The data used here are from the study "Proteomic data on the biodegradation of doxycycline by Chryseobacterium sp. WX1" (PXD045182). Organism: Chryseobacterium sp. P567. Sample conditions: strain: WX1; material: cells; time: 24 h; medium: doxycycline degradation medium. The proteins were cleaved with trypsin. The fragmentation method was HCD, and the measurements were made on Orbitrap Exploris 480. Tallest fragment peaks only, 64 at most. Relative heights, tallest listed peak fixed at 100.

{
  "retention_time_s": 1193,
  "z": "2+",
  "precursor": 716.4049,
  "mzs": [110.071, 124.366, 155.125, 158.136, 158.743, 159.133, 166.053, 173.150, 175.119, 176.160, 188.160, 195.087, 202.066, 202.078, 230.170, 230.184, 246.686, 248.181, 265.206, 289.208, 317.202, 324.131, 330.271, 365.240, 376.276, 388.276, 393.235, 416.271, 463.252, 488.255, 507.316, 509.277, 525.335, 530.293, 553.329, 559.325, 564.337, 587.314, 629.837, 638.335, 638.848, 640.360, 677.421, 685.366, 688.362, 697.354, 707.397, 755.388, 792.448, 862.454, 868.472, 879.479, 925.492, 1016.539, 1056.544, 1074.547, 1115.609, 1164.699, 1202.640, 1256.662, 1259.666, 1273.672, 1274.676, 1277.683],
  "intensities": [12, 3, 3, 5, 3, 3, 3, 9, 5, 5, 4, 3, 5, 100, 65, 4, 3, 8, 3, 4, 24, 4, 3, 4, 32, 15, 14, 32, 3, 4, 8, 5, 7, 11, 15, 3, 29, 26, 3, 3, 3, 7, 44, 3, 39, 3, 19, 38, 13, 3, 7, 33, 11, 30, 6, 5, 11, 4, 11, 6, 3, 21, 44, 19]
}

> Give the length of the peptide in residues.
It has 9 residues.

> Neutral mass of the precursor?
Result 1430.795 Da; calc: (m/z − 1.00728) × 2.

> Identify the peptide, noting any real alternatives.
(+229.16)-SVHSDLGMK(+229.16)
Confidence: 0.99

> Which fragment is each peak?
y_1 376.276
y_2 507.316
y_3 564.337
y_4 677.421
y_5 792.448
y_6 879.479
y_7 1016.539
y_8 1115.609
b_1 317.202
b_2 416.271
b_3 553.329
b_4 640.360
b_5 755.388
b_6 868.472
b_7 925.492
b_7^2 463.252
y_6-NH3 862.454
a_1 289.208
a_2 388.276
a_3 525.335
precursor-H2O^2 707.397
imm. H 110.071
intact tag 230.170

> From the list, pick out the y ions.
y1, y2, y3, y4, y5, y6, y7 and y8.